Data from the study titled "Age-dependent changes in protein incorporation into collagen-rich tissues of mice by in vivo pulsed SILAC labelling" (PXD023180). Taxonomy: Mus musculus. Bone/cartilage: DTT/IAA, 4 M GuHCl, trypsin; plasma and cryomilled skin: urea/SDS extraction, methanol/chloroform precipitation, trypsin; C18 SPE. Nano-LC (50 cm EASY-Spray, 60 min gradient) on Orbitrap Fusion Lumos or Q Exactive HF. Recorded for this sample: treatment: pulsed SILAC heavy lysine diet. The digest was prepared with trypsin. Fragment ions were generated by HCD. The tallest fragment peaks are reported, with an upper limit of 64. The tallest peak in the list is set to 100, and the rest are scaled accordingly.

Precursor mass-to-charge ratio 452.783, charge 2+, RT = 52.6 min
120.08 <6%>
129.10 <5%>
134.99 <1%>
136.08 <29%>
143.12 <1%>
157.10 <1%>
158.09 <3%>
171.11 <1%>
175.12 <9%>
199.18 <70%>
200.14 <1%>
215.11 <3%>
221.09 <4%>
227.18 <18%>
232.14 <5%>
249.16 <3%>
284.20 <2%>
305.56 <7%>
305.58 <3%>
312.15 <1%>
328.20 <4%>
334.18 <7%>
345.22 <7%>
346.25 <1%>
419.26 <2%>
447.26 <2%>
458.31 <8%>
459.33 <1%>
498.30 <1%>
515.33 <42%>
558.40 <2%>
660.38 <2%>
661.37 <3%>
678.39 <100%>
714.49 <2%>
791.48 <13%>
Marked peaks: imm(Y) at 136.08, GL-CO internal at 143.12, y1-NH3 at 158.09, GL internal at 171.11, y1 at 175.12, a2 at 199.18, y2-NH3 at 215.11, YG internal at 221.09, b2 at 227.18, y2 at 232.14, GLL internal at 284.20, y3-NH3 at 328.20, LYG internal at 334.18, y3 at 345.22, a4 at 419.26, b4 at 447.26, y4 at 458.31, y5-NH3 at 498.30, y5 at 515.33, y6-NH3 at 661.37, y6 at 678.39, y7 at 791.48
Rank 1: LLYGLLGR - almost certain
Mods: none | Explained intensity: 90% | Cleavage: one end was not made by the enzyme | Order taken from the database: none